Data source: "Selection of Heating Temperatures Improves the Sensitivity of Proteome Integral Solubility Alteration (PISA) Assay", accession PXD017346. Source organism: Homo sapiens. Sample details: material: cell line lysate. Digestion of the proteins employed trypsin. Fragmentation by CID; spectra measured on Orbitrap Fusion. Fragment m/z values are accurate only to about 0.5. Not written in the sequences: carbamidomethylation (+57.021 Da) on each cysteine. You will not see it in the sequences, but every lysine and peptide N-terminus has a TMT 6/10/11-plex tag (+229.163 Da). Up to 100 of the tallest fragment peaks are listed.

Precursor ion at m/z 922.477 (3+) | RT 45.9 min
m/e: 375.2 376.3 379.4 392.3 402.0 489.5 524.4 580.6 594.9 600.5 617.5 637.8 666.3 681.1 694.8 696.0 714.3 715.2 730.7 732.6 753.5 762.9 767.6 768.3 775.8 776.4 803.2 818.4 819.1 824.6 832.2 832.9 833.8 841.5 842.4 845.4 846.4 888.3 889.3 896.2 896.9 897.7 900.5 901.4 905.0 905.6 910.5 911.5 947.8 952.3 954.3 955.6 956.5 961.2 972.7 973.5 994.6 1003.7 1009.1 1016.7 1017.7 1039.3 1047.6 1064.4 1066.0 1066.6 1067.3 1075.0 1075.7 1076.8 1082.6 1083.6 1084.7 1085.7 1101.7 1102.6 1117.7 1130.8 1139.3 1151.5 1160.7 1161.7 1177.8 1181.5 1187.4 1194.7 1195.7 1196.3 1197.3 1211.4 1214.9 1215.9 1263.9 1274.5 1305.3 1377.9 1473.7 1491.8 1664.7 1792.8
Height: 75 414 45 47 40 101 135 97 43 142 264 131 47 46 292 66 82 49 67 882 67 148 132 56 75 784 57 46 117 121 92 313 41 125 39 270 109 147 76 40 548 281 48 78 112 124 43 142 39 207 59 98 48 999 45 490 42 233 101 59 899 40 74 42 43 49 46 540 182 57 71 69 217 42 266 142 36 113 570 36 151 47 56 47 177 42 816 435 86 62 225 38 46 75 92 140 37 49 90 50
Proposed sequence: DFSSHDEINNYLQQIDQLK
Estimated probability: 99%
Modified residues: only the fixed ones; Calculated mass: 2764.4074 Da; Backbone bonds with an ion: 14 of 18; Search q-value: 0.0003; Protein's organism: Homo sapiens; Observed mass: 2764.409 Da; Residues the ladder does not order: F2-S4, H5-E7
Assignments: 376.3 = y1 | 489.5 = y2 | 524.4 = b7++ | 600.5 = y3-NH3 | 617.5 = y3 | 637.8 = b9++ | 666.3 = b4 | 694.8 = b10++ | 732.6 = y4 | 767.6 = b11-H2O++ | 776.4 = b11++ | 832.9 = b12++ | 845.4 = y5 | 846.4 = y5 13C | 888.3 = b13-H2O++ | 896.9 = b13++ | 900.5 = b6-H2O | 955.6 = y6-H2O | 956.5 = y6-H2O 13C | 961.2 = b14++ | 973.5 = y6 | 1017.7 = b15++ | 1047.6 = b7 | 1075.0 = b16++ | 1084.7 = y7-NH3 | 1085.7 = y7-NH3 13C | 1101.7 = y7 | 1102.6 = y7 13C | 1139.3 = b17++ | 1160.7 = b8 | 1161.7 = b8 13C | 1195.7 = b18++ | 1211.4 = y18++ | 1214.9 = y8 | 1215.9 = y8 13C | 1274.5 = b9 | 1377.9 = y9 | 1491.8 = y10 | 1664.7 = b12 | 1792.8 = b13